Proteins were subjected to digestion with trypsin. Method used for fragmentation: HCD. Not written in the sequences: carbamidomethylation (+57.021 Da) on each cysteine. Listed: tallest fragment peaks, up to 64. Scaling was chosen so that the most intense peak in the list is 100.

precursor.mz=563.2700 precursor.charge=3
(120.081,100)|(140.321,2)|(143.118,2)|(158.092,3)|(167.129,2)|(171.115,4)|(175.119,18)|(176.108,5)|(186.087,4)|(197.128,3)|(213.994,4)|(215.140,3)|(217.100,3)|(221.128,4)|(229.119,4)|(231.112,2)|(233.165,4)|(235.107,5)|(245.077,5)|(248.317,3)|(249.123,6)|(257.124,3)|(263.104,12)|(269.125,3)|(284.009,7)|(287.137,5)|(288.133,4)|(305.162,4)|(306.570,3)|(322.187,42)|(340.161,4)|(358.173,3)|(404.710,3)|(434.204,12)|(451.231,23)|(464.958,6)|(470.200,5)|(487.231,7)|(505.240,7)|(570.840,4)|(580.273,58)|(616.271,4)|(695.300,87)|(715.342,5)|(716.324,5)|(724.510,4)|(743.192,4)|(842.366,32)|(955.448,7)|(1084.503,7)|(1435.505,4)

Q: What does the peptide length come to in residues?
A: Its length is 14 residues.

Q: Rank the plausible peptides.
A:
  FTGQAVELFDEEFR - 99%

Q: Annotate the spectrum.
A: imm(F) 120.08, y5 695.30, y4 580.27, y2 322.19, y6 842.37, y3 451.23, y1 175.12, b4 434.20, FD internal 263.10, y7 955.45, b5 505.24, y8 1084.50, b5-18 487.23, b2 249.12, DE internal 245.08, TGQ internal 287.14, FD-28 internal 235.11, b7-17 716.32, b7-18 715.34, a2 221.13, y2-17 305.16, VE internal 229.12, AV internal 171.12, GQ internal 186.09, b3-18 288.13, TGQA internal 358.17, TGQ-18 internal 269.13, y1-17 158.09, GQA internal 257.12, AV-28 internal 143.12, b2-18 231.11

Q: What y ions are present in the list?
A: y1, y2, y3, y4, y5, y6, y7 and y8.